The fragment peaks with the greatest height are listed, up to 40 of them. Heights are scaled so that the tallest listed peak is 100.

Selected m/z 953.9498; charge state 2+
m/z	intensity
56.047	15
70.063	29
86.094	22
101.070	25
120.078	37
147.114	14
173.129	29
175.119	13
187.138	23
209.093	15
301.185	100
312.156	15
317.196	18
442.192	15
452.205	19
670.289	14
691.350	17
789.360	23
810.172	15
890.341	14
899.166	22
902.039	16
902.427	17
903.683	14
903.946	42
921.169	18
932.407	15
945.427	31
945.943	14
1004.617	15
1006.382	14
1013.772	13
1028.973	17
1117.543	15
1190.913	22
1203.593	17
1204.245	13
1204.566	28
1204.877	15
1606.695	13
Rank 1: not identified
Precursor neutral mass: 1905.885 Da

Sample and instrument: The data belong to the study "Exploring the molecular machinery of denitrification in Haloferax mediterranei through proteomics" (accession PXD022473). This one is from Haloferax mediterranei ATCC 33500. Sample details: strain: R-4 (ATCC 33500); material: membrane fraction (detergent micelles); genotype: wild type; treatment: anaerobic with 50 mM nitrate (denitrifying); time: 6 days anaerobic incubation; medium: 20% salt water with 0.5% yeast extract; extract: Triton X-100 solubilised membrane proteins; method: reversed-phase peptide LC, positive ESI QTOF, Auto MS/MS. enzyme=trypsin. The technique used to fragment the peptides was CID.